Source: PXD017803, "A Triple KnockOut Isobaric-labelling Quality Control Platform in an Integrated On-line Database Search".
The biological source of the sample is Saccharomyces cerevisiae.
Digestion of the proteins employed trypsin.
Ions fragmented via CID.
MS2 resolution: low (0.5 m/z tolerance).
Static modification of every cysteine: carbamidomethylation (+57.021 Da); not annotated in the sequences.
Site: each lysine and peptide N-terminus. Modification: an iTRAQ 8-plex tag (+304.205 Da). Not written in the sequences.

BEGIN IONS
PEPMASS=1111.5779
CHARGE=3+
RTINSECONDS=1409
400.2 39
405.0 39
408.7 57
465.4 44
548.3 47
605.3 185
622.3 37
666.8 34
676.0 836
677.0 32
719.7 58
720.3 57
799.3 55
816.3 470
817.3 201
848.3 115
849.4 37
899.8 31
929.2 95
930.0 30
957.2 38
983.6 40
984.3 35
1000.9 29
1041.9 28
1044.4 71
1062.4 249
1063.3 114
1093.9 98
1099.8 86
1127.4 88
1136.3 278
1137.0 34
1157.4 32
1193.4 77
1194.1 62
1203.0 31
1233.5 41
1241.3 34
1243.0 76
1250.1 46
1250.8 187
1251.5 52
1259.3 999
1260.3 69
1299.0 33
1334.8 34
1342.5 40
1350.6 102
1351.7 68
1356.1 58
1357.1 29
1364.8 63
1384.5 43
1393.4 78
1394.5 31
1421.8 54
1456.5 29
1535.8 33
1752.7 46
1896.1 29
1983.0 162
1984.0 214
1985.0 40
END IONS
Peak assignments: y2+ +PK at 548.3, y3+ +G at 605.3, y5+ +PN at 816.3, y5++ at 408.7, y6++ +L at 465.4, y10+ at 1350.6, y10++ at 676.0, y22++ at 1243.0, b4+ at 720.3, b5+ +Q at 848.3, b7+ +TI at 1062.4, b9+ +GN at 1233.5, b12+ +TSN at 1535.8, b22++ at 1259.3, b24++ +PN at 1364.8, y5-NH3+ at 799.3, b7-H2O+ at 1044.4, b21-H2O++ at 1193.4, b22-H2O++ at 1250.1, y20-NH3++ or y20-H2O++ at 1127.4, y20++ or b20-H2O++ at 1136.3, y5+ 13C at 817.3, b5+ 13C at 849.4, b7+ 13C at 1063.3, y10+ 13C at 1351.7
Proposed sequence: SNDVQTIGNTSNTDSGSPPLNLPNGPK, probability 99%
Modifications: only the fixed ones | Elemental formula: C126[13C]14H230N40[15N]2O51 | Theoretical neutral mass: 3331.7105 Da | Intensity explained: 67% | Cleavages seen: 10 of 26 | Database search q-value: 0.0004 | Protein: Nuclear polyadenylated RNA-binding protein 4 (HRP1, Q99383) | Position in protein: 446-472 | Species: Saccharomyces cerevisiae | Neutral mass: 3331.712 Da